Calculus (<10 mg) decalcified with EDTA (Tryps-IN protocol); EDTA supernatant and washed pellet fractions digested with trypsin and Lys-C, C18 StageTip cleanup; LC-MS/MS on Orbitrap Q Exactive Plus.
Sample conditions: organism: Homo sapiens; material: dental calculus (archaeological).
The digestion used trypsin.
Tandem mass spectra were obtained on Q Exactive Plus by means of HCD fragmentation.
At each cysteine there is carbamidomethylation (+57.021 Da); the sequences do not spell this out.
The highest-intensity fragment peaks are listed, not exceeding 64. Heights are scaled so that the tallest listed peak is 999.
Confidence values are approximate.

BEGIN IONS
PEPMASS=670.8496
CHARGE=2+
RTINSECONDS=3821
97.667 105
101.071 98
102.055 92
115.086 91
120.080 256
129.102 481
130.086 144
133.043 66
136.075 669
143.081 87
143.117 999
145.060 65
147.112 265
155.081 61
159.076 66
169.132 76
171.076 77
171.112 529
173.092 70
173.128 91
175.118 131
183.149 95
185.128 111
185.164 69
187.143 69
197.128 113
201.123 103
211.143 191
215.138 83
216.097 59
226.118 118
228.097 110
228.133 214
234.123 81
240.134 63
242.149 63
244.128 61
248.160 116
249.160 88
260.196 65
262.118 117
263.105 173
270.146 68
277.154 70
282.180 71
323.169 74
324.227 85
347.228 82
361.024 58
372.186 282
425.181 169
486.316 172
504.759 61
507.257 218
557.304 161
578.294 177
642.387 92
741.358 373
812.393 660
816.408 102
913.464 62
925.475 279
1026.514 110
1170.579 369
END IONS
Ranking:
1. AVGSTLAYACVTK	almost certain, 99%
Precursor error: +3.0 ppm
Explained intensity: 63%
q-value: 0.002
Precursor neutral mass: 1339.685 Da
Residues whose order the peaks leave open: A1-V2
Annotated peaks:
y1-H2O	129.102
y1-NH3	130.086
C(cam) immonium	133.043
Y immonium	136.075
a2	143.117
int GS	145.060
y1	147.112
b2	171.112
int VT-CO	173.128
int LA	185.128
int TL-CO	187.143
int TL-H2O	197.128
int VT	201.123
int TL	215.138
int VGS-H2O	226.118
b3	228.133
int VGS	244.128
y2	248.160
y3	347.228
y9-H2O++	504.759
y4	507.257
y5	578.294
y6	741.358
y7	812.393
y8	925.475
y9	1026.514
y11	1170.579